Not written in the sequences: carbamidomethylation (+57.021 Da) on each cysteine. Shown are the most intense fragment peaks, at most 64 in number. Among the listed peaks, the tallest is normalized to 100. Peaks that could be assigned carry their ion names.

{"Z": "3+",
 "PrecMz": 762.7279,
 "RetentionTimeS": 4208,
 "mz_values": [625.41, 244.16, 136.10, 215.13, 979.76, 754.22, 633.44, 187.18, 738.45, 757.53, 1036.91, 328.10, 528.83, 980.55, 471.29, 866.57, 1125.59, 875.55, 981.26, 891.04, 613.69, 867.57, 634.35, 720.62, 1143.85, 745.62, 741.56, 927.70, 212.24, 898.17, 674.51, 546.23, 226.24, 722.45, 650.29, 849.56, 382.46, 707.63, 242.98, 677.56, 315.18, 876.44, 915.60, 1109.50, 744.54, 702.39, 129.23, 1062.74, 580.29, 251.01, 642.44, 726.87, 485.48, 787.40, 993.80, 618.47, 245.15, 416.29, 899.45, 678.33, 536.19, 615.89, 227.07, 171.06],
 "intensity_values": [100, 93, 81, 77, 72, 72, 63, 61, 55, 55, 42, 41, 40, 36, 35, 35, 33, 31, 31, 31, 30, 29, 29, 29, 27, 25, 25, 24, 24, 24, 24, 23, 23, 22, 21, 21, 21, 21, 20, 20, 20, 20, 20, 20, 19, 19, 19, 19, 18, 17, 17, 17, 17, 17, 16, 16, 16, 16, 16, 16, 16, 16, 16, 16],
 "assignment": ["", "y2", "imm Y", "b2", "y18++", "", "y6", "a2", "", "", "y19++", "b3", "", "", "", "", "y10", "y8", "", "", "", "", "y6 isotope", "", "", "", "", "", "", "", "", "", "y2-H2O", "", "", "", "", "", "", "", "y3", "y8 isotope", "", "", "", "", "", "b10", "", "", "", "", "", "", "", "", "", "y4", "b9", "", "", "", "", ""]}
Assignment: TLIIADKGSYVSYLEGCTAPK
Probability: 0.99
Chemical formula: C102H164N24O33S
Monoisotopic mass: 2285.1613 Da
Share of listed intensity explained: 37%
Bonds covered: 10 of 20
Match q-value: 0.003
Residues whose order the peaks leave open: T1-L2, I4-S9, S12-Y13, L14-E15, G16-C17, P20-K21

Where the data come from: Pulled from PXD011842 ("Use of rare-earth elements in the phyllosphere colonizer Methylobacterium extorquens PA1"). The sample comes from Methylorubrum extorquens PA1. The sample: strain: PA1; material: bacterial cells; setting: in planta (Arabidopsis thaliana phyllosphere). Enzymatic digestion was performed using trypsin. Setup: Orbitrap Fusion, HCD. The fragment scans are low resolution (about ±0.5 m/z).